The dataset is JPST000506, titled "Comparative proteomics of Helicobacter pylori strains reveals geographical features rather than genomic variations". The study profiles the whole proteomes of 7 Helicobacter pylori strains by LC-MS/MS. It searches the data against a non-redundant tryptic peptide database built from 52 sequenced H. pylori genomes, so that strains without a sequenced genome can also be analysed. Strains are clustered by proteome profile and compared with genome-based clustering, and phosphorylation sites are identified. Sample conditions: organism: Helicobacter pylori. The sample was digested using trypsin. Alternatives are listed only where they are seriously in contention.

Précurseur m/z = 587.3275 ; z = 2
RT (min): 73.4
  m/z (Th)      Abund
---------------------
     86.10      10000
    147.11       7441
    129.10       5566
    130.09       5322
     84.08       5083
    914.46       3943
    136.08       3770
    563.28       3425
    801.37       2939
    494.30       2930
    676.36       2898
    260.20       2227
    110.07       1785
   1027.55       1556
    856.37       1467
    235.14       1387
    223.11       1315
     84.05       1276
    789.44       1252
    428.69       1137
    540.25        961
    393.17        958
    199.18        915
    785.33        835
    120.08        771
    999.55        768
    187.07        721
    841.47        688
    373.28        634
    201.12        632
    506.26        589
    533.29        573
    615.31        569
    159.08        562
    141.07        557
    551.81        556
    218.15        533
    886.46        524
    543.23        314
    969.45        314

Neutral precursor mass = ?
Take the m/z, subtract 1.00728, multiply what remains by 2, and you get 1172.640 Da.

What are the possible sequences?
ADSIREELLK
Probability: 0.99

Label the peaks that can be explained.
84.05	imm. E-H2O
84.08	imm. K-NH3
86.10	imm. L/I
129.10	y1-H2O
130.09	y1-NH3
147.11	y1
159.08	a2
187.07	b2
201.12	SI internal
260.20	y2
373.28	y3
494.30	y8^2
551.81	y9^2
801.37	b7
886.46	a8
914.46	b8
999.55	a9
1027.55	b9
Further peaks fit a co-eluting peptide: HQNYQNALILGSGGSAK/3 at m/z 586.64, with y2 218.15, y6 506.26, y7 563.28, y8 676.36, b6 785.33, y9 789.44, b7 856.37, b8 969.45